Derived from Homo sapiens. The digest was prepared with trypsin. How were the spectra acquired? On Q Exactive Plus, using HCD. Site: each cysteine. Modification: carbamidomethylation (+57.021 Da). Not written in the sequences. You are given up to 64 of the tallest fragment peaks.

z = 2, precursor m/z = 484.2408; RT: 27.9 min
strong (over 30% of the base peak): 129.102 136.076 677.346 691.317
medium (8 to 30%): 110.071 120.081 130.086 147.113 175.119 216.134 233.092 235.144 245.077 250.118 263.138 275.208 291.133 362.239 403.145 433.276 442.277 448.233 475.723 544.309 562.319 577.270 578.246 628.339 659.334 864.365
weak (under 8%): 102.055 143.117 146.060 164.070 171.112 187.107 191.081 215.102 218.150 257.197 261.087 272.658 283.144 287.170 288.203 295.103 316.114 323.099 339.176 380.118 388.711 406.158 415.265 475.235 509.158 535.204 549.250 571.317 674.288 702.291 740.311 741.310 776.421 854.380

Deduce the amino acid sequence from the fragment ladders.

The 2+ precursor at m/z 484.2408 corresponds to a neutral mass of 966.467 Da.

y series, read from the C-terminus, beginning at water plus a proton (19.018):
y1 147.113: +128.095 = K
y2 275.208: +128.095 = K
y3 362.239: +87.031 = S
y4 433.276: +71.037 = A
y5 562.319: +129.043 = E
y6 677.346: +115.027 = D
y7 776.421: +99.075 = V
Delta (MH+ - last y): 191.05 = Y with the terminal +27.99

With a proton (1.007) as the starting point, the b ladder from the N-terminus reads:
b ion 291.133: +290.126 = a gap, left open
b ion 406.158: +115.025 = D
b ion 535.204: +129.046 = E

Matched to [+27.9949]-YVDEASKK, 966.466 Da calc.

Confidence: highly likely, 85%
Peak assignments: y1 at 147.113, y2 at 275.208, y3 at 362.239, y4 at 433.276, y5 at 562.319, y6 at 677.346, y6++ at 339.176, y7 at 776.421, y7++ at 388.711, b2 at 291.133, b3 at 406.158, b4 at 535.204, y1-H2O at 129.102, y1-NH3 at 130.086, y2-H2O at 257.197, y4-H2O at 415.265, y5-H2O at 544.309, y5-H2O++ at 272.658, y6-H2O at 659.334, a1 at 164.070, a2 at 263.138, precursor-H2O++ at 475.235, precursor-NH3++ at 475.723, int. VD-CO at 187.107, int. VD at 215.102, int. SK at 216.134, int. DE at 245.077, int. ASK at 287.170, int. DEA at 316.114, int. DEAS at 403.145, imm. E at 102.055, imm. Y at 136.076